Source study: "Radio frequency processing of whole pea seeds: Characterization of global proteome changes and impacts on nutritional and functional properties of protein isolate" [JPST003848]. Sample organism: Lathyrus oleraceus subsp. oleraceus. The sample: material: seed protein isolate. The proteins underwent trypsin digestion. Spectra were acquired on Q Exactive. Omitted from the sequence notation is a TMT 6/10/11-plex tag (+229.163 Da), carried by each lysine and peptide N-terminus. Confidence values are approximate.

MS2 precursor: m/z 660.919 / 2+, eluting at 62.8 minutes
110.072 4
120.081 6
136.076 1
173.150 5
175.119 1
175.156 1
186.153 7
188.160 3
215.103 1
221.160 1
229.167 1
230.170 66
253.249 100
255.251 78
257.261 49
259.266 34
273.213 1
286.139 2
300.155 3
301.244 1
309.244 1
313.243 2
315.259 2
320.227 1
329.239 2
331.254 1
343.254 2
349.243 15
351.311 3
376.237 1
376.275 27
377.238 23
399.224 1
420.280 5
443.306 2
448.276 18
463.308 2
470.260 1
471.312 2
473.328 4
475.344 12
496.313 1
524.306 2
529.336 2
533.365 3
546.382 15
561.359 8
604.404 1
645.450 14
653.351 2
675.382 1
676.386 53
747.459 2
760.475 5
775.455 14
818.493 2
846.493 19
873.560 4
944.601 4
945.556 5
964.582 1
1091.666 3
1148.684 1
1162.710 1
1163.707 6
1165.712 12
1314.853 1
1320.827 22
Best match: FALDVAVK (confidence 99%)
PTMs: only the fixed ones
Matched intensity: 50%
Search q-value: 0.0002
Neutral mass: 1319.823 Da
Order taken from the database: none
Peak annotations:
120.081	immonium F
230.170	intact tag
286.139	int(DVA)
300.155	int(ALD)
349.243	a1
376.275	y1
377.238	b1
399.224	int(ALDV)
420.280	a2
448.276	b2
475.344	y2
533.365	a3
546.382	y3
561.359	b3
645.450	y4
676.386	b4
747.459	a5
760.475	y5
775.455	b5
818.493	a6
846.493	b6
873.560	y6
944.601	y7
945.556	b7
1320.827	prec